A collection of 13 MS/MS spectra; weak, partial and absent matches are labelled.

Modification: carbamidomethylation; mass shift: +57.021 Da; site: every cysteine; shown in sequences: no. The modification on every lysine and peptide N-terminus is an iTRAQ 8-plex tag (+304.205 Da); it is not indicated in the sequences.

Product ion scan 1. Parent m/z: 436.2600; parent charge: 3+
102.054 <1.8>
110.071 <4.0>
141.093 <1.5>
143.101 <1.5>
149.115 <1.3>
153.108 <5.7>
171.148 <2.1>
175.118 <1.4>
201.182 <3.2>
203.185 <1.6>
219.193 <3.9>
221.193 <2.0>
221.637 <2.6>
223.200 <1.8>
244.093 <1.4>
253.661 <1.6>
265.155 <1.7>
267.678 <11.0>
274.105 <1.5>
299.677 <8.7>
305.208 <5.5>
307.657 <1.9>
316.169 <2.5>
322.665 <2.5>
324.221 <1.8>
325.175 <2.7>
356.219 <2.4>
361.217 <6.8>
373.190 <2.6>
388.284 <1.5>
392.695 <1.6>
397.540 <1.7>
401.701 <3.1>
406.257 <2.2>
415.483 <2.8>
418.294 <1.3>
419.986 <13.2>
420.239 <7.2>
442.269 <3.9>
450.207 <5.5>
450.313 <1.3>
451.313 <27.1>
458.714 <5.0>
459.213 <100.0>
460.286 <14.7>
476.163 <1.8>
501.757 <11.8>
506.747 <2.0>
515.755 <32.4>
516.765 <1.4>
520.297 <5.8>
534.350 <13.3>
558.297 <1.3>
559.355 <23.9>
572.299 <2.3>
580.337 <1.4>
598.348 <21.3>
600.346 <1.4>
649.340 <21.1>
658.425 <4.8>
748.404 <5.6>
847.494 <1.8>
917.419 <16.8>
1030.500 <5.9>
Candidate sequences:
* TNEVVVSVR (very strong, 99%)
Bonds covered: 7 of 8
Assignments: 175.118 (y1); 361.217 (y3); 460.286 (y4); 559.355 (y5); 658.425 (y6); 406.257 (b1); 520.297 (b2); 649.340 (b3); 748.404 (b4); 847.494 (b5); 442.269 (y4-H2O); 221.637 (y4-H2O++); 102.054 (E immonium); 305.208 (intact tag)

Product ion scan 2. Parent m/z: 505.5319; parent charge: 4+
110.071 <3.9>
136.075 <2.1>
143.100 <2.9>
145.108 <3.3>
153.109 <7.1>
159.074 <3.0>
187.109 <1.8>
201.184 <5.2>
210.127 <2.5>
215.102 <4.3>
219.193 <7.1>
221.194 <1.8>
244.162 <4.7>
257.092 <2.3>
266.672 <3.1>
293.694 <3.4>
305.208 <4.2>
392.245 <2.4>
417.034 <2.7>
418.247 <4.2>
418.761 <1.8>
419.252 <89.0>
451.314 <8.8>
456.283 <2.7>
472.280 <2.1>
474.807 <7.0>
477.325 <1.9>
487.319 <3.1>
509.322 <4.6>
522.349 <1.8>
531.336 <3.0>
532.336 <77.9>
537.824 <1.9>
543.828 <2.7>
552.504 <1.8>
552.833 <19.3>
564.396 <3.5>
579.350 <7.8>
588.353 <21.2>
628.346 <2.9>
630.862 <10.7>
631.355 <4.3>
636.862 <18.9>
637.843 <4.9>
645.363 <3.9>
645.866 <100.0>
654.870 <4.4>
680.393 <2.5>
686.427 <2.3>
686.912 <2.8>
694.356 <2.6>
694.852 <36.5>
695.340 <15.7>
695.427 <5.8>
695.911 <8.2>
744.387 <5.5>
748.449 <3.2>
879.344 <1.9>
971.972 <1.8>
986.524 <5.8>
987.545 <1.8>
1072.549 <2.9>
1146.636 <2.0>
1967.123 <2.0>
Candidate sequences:
* NIVDASS[Phospho]LRDIK (strong, 85%)
* NIVDAS[Phospho]SLRDIK (very weak, 10%)
The site of the modification is ambiguous.
Bonds covered: 6 of 11
Assignments (top candidate): 451.314 (y1); 564.396 (y2); 474.807 (y5++); 694.852 (y9++); 744.387 (y10++); 419.252 (b1); 532.336 (b2); 509.322 (y6-H3PO4++); 552.833 (y7-H3PO4++); 588.353 (y8-H3PO4++); 645.866 (y9-H3PO4++); 159.074 (int AS); 215.102 (int VD); 305.208 (intact tag)

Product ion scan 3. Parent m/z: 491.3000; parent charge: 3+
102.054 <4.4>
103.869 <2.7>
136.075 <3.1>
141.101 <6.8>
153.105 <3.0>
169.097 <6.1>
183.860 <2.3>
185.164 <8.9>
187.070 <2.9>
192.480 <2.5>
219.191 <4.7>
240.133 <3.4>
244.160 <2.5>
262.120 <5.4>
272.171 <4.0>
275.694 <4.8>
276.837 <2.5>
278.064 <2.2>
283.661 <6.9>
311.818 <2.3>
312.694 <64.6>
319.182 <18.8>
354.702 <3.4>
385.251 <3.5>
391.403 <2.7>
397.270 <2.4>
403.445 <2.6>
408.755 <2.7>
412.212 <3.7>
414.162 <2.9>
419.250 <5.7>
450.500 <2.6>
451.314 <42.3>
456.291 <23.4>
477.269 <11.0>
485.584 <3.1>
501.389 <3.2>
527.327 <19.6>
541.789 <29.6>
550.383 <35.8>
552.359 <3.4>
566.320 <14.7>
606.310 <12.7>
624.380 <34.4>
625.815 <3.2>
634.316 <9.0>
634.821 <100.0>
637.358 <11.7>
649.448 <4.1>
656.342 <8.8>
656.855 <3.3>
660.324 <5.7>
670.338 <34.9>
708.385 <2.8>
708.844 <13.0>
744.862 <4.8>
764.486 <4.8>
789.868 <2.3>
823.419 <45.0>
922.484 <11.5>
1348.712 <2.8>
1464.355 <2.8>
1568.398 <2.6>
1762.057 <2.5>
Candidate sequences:
* NFAADVVK (strong, 90%)
Bonds covered: 7 of 7
Assignments: 451.314 (y1); 550.383 (y2); 275.694 (y2++); 649.448 (y3); 764.486 (y4); 419.250 (b1); 566.320 (b2); 637.358 (b3); 708.385 (b4); 823.419 (b5); 922.484 (b6)

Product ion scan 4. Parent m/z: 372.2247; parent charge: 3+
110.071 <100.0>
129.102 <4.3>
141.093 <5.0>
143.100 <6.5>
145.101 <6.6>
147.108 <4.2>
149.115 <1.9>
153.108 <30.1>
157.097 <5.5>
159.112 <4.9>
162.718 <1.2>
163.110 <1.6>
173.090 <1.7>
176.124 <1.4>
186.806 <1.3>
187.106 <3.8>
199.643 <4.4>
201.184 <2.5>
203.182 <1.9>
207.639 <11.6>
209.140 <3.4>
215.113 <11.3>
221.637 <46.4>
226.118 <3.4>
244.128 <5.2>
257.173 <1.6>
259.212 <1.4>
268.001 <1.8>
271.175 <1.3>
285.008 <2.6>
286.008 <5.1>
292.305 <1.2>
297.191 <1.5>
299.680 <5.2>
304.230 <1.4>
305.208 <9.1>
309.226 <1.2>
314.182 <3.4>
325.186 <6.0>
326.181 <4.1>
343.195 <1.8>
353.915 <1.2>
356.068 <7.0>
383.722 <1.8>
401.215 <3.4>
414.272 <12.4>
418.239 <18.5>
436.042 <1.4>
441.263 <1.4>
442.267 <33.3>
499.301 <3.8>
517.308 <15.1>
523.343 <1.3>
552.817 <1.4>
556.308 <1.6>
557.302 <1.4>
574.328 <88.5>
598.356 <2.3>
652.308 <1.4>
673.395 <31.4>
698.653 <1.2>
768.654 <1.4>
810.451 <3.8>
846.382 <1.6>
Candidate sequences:
* HVGVSVRG (strong, 95%)
Bonds covered: 4 of 7
Assignments: 418.239 (y4); 517.308 (y5); 574.328 (y6); 673.395 (y7); 442.267 (b1); 221.637 (b1++); 271.175 (b2++); 598.356 (b3); 299.680 (b3++); 215.113 (y2-NH3); 314.182 (y3-NH3); 401.215 (y4-NH3); 499.301 (y5-H2O); 556.308 (y6-H2O); 557.302 (y6-NH3); 383.722 (b5-H2O++); 414.272 (a1); 129.102 (int VG-CO); 157.097 (int VG); 159.112 (int VS-CO); 187.106 (int VS); 226.118 (int GVS-H2O); 244.128 (int GVS); 343.195 (int VGVS); 110.071 (H immonium); 305.208 (intact tag)

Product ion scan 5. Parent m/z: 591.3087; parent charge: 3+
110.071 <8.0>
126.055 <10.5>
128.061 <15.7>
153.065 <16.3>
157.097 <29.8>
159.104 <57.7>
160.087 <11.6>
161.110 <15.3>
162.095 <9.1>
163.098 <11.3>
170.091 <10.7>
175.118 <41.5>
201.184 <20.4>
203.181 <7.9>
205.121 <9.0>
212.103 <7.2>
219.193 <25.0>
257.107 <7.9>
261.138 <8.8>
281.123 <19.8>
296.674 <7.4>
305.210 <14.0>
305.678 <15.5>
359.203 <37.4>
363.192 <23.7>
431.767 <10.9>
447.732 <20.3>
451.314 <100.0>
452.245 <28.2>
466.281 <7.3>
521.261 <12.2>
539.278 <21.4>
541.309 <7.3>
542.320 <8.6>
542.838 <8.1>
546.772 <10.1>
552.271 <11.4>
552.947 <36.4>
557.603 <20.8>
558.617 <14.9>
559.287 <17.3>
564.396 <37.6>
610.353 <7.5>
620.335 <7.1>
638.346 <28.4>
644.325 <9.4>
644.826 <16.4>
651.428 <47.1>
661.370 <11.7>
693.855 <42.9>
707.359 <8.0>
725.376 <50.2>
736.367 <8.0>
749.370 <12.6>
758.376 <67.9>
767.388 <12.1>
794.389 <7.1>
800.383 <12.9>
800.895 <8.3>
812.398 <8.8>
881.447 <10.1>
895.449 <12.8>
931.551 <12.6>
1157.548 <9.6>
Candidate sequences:
* M[Oxidation]SVSST[Phospho]QSLK (strong, 85%)
* M[Oxidation]SVSS[Phospho]TQSLK (very weak, 10%)
The site of the modification is ambiguous.
Bonds covered: 8 of 9
Assignments (top candidate): 451.314 (y1); 564.396 (y2); 651.428 (y3); 452.245 (b1); 539.278 (b2); 638.346 (b3); 725.376 (b4); 812.398 (b5); 431.767 (y5-H3PO4++); 521.261 (b2-H2O); 620.335 (b3-H2O); 707.359 (b4-H2O); 794.389 (b5-H2O); 895.449 (b6-H3PO4); 610.353 (a3); 305.210 (intact tag)

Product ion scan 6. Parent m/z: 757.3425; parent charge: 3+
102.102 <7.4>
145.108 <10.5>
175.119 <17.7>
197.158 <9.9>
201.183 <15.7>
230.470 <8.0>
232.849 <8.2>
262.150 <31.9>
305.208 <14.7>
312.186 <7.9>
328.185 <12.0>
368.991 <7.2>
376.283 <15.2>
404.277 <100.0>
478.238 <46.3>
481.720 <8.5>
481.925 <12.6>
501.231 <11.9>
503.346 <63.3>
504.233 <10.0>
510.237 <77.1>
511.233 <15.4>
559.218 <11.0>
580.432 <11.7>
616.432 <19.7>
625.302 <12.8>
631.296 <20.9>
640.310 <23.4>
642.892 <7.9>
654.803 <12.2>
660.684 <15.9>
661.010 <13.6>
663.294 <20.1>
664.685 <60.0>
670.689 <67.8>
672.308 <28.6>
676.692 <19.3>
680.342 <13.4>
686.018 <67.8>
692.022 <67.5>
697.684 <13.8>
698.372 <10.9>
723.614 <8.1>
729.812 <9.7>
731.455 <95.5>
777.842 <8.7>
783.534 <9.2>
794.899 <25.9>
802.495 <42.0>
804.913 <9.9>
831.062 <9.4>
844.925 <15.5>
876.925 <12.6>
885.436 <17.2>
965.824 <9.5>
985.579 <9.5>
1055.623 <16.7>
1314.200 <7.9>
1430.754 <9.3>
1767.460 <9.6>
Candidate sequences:
* VVIDAPSS[Phospho]PSNSM[Oxidation]RS[Phospho]SR (weak, 40%)
* VVIDAPSS[Phospho]PS[Phospho]NSM[Oxidation]RSSR (very weak, 20%)
* VVIDAPSS[Phospho]PSNS[Phospho]M[Oxidation]RSSR (very weak, 20%)
* VVIDAPS[Phospho]SPSNSM[Oxidation]RS[Phospho]SR (very weak, 10%)
The site of the modification is ambiguous.
Assignments (top candidate): 175.119 (y1); 262.150 (y2); 559.218 (y9++); 404.277 (b1); 503.346 (b2); 616.432 (b3); 731.455 (b4); 802.495 (b5); 510.237 (y9-H3PO4++); 376.283 (a1); 328.185 (int VID)

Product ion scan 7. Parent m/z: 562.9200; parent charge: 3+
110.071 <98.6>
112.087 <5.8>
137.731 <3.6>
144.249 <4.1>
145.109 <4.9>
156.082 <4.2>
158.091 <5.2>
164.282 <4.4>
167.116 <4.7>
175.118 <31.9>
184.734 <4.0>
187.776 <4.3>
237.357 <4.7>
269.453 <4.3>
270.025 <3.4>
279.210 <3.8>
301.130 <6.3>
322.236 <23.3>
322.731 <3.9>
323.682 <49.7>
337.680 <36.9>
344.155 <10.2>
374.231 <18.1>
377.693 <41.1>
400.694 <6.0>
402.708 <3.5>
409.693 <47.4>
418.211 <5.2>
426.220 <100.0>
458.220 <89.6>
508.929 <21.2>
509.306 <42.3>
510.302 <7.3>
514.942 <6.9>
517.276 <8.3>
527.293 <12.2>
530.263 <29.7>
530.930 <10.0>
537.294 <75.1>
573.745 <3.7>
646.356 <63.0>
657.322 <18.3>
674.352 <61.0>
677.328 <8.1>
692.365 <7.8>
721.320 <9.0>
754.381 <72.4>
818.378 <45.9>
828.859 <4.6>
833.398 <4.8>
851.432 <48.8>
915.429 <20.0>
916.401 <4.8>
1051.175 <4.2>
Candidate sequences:
* S[Phospho]YHPPGM[Oxidation]VQDR (strong, 90%)
Bonds covered: 5 of 10
Assignments: 175.118 (y1); 517.276 (y4); 721.320 (y6); 818.378 (y7); 409.693 (y7++); 915.429 (y8); 458.220 (y8++); 158.091 (y1-NH3); 754.381 (y7-CH4SO); 377.693 (y7-CH4SO++); 851.432 (y8-CH4SO); 426.220 (y8-CH4SO++); 537.294 (b2-H3PO4); 674.352 (b3-H3PO4); 337.680 (b3-H3PO4++); 530.263 (parent-H3PO4+++); 301.130 (int YH); 110.071 (H immonium); 112.087 (R-NH3 immonium)

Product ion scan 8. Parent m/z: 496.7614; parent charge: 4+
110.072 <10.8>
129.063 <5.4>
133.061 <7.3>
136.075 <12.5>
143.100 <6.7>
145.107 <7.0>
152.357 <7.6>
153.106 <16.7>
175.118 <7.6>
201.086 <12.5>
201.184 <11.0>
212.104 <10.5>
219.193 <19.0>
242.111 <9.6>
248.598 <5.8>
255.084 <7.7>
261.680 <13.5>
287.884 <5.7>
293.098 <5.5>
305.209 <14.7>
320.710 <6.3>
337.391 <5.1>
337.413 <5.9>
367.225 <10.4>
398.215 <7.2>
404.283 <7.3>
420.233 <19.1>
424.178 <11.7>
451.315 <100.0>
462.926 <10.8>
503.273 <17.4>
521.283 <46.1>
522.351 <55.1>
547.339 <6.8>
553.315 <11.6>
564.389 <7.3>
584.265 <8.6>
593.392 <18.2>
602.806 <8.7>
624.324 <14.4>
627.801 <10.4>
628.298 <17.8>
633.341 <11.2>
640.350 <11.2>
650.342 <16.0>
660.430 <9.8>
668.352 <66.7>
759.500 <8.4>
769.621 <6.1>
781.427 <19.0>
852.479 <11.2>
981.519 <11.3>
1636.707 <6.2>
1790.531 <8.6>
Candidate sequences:
* DTFLAETAS[Phospho]AAAK (strong, 85%)
* DTFLAET[Phospho]ASAAAK (very weak, 10%)
The site of the modification is ambiguous.
Bonds covered: 9 of 12
Assignments (top candidate): 451.315 (y1); 522.351 (y2); 261.680 (y2++); 593.392 (y3); 420.233 (b1); 521.283 (b2); 668.352 (b3); 781.427 (b4); 852.479 (b5); 981.519 (b6); 367.225 (y5-H3PO4++); 553.315 (y9-H3PO4++); 503.273 (b2-H2O); 650.342 (b3-H2O); 640.350 (a3); 201.086 (int AE); 305.209 (intact tag)

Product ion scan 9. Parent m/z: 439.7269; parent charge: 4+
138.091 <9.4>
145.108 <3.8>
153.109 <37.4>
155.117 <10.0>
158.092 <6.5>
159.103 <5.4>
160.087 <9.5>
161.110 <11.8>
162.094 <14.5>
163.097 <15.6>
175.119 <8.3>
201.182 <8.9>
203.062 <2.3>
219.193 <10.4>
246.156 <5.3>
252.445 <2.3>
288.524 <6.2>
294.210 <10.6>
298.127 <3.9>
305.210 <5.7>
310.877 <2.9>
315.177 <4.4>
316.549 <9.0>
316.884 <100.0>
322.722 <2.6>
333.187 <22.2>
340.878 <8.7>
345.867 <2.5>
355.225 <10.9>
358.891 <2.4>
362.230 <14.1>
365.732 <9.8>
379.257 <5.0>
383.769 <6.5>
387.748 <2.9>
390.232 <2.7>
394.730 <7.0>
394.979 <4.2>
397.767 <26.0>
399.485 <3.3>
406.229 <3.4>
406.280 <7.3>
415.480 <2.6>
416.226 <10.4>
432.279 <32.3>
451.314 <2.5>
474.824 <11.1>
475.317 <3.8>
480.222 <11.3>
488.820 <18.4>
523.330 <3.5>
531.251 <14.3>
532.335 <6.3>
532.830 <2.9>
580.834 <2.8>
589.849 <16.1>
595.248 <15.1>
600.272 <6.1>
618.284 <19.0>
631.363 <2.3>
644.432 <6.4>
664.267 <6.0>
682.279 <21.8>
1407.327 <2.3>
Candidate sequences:
* GKS[Phospho]ISDM[Oxidation]SAR (very strong, 99%)
Bonds covered: 8 of 9
Assignments: 175.119 (y1); 246.156 (y2); 333.187 (y3); 480.222 (y4); 595.248 (y5); 298.127 (y5++); 682.279 (y6); 362.230 (b1); 397.767 (b2++); 158.092 (y1-NH3); 315.177 (y3-H2O); 416.226 (y4-CH4SO); 531.251 (y5-CH4SO); 618.284 (y6-CH4SO); 664.267 (y6-H2O); 432.279 (b3-H3PO4++); 488.820 (b4-H3PO4++); 532.335 (b5-H3PO4++); 589.849 (b6-H3PO4++); 305.210 (intact tag)

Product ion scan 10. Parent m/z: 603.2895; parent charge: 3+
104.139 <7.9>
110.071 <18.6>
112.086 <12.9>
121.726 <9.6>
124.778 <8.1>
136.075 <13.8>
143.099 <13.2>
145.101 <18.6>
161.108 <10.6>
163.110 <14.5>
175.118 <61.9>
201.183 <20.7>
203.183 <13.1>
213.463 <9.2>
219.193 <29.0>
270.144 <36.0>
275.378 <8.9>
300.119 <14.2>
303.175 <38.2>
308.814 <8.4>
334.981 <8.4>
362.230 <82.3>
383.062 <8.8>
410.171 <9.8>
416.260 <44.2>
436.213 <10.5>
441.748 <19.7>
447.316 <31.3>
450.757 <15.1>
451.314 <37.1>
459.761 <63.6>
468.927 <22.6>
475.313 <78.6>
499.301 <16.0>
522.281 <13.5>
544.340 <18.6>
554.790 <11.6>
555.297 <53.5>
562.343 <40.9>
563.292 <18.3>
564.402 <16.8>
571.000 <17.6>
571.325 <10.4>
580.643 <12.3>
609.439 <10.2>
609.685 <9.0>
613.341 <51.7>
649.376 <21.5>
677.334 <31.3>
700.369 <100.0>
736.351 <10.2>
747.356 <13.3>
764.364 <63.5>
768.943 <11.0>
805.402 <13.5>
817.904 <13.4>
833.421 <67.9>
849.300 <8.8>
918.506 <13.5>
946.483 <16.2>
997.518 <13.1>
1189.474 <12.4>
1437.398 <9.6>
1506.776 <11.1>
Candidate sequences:
* GLSSDS[Phospho]LSNM[Oxidation]IQR (very strong, 98%)
Bonds covered: 10 of 12
Assignments: 175.118 (y1); 303.175 (y2); 416.260 (y3); 563.292 (y4); 677.334 (y5); 764.364 (y6); 362.230 (b1); 475.313 (b2); 562.343 (b3); 649.376 (b4); 700.369 (y6-CH4SO); 544.340 (b3-H2O); 833.421 (b6-H3PO4); 447.316 (a2); 112.086 (R-NH3 immonium)

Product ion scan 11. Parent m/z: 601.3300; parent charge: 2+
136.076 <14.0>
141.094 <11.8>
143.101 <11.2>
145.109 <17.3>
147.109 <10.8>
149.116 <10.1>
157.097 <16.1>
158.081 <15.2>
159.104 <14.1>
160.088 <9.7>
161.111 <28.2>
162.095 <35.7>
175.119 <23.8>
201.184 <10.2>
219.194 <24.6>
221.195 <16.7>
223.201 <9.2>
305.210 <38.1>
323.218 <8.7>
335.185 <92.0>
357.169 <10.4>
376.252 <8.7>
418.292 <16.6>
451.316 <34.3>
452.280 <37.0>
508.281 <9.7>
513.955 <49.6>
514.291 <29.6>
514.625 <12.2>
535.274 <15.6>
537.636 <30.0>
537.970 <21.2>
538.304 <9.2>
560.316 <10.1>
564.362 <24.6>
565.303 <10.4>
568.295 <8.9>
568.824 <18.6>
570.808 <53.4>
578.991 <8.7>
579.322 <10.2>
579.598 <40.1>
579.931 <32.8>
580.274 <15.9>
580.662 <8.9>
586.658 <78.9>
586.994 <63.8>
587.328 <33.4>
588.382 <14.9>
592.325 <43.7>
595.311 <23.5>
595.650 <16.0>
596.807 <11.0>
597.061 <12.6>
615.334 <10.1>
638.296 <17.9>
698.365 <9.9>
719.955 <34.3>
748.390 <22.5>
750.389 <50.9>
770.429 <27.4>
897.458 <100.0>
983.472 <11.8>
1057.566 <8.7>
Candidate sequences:
* FYGGAGIGR (strong, 90%)
Bonds covered: 3 of 8
Assignments: 175.119 (y1); 587.328 (y7); 750.389 (y8); 452.280 (b1); 592.325 (parent-H2O++); 136.076 (Y immonium); 305.210 (intact tag)

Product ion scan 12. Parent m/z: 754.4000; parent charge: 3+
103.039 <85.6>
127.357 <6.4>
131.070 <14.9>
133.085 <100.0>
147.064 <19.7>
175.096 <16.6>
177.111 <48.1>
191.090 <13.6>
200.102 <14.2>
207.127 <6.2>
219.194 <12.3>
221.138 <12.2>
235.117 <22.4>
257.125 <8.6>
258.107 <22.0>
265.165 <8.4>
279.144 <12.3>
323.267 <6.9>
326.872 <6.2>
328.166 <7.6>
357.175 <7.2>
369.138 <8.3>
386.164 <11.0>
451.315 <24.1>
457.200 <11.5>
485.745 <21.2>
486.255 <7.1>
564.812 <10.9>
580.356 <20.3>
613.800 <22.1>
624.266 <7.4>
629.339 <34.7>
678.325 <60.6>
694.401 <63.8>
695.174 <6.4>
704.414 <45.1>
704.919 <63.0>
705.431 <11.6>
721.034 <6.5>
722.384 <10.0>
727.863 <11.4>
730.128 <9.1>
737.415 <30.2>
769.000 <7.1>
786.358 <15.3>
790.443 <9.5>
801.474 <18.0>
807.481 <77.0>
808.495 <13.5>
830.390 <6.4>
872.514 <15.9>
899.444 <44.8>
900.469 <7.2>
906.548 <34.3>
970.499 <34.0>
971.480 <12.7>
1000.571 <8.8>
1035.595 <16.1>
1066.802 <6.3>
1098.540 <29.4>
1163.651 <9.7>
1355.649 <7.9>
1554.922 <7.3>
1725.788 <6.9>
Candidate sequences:
* SIS[Phospho]GGIAQQEVLNEK (weak, 55%)
* S[Phospho]ISGGIAQQEVLNEK (weak, 40%)
The site of the modification is ambiguous.
Assignments (top candidate): 451.315 (y1); 580.356 (y2); 694.401 (y3); 807.481 (y4); 906.548 (y5); 1035.595 (y6); 1163.651 (y7); 786.358 (b5); 899.444 (b6); 970.499 (b7); 1098.540 (b8); 1355.649 (b10); 790.443 (y4-NH3); 801.474 (b6-H3PO4); 872.514 (b7-H3PO4); 1000.571 (b8-H3PO4); 357.175 (int QEV); 386.164 (int QQE); 457.200 (int AQQE)

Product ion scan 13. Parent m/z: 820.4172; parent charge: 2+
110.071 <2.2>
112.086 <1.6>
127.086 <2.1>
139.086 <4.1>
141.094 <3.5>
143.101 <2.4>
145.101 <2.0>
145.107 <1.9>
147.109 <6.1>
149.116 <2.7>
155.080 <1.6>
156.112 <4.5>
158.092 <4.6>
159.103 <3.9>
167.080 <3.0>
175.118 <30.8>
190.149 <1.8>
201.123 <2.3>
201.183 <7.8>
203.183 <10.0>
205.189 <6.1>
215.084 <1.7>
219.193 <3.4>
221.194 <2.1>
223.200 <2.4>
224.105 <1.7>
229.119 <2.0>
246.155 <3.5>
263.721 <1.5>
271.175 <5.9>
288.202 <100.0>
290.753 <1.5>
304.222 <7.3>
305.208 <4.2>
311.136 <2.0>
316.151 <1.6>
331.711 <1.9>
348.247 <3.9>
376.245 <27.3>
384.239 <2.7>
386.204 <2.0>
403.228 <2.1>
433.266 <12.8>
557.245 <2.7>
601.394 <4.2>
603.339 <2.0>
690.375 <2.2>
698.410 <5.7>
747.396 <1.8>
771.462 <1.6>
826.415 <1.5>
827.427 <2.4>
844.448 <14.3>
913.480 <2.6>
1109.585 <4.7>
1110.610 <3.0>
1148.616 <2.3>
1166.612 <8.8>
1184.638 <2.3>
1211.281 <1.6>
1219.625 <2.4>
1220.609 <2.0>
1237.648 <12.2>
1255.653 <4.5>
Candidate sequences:
* AGPVS[Phospho]PGSSIDIR (very strong, 99%)
Bonds covered: 9 of 12
Assignments: 175.118 (y1); 288.202 (y2); 403.228 (y3); 603.339 (y5); 690.375 (y6); 747.396 (y7); 844.448 (y8); 376.245 (b1); 433.266 (b2); 158.092 (y1-NH3); 271.175 (y2-NH3); 386.204 (y3-NH3); 827.427 (y8-NH3); 1109.585 (y11-H3PO4); 1166.612 (y12-H3PO4); 698.410 (b5-H3PO4); 127.086 (int GP-CO); 155.080 (int GP); 201.123 (int SI); 229.119 (int ID); 316.151 (int SID); 112.086 (R-NH3 immonium)

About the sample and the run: The analysed material came from Phaeodactylum tricornutum. Protease for the digest: trypsin. Instrument = LTQ Orbitrap Velos.